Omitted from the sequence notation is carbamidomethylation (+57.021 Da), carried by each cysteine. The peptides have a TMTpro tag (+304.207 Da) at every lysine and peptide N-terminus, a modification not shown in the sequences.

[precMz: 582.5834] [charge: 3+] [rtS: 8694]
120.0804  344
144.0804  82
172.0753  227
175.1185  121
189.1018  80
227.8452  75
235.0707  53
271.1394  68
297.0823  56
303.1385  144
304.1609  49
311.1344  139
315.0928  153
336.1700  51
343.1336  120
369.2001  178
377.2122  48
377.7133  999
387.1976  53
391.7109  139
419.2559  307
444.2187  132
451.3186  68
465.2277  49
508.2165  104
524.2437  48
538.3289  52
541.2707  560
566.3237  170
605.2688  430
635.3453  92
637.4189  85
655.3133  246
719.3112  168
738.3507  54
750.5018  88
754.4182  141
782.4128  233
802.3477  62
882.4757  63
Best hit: NFS[+79.9663]FM[+15.9949]NPGM[+15.9949]ER
Reliability: confident
Molecular formula: C65[13C]7H110N17[15N]2O25PS2
Theoretical neutral mass: 1744.7275 Da
Intensity explained: 53%
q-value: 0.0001
Taxon: Homo sapiens
Peak identities:
120.0804	imm. F
175.1185	y1
271.1394	y5-CH4SO++
303.1385	y5++
304.1609	y2
387.1976	y3-CH4SO
419.2559	b1
444.2187	y4-CH4SO
508.2165	y4
538.3289	a2
541.2707	y5-CH4SO
566.3237	b2
605.2688	y5
635.3453	b3-H3PO4
655.3133	y6-CH4SO
719.3112	y6
782.4128	b4-H3PO4
802.3477	y7-CH4SO

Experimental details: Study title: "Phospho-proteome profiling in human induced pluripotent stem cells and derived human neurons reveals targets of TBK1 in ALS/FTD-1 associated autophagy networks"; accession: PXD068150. The sample was obtained from Homo sapiens. Sample details: method: TMTpro 18-plex, Orbitrap HCD MS2. The digest was prepared with trypsin. Dissociation method: HCD.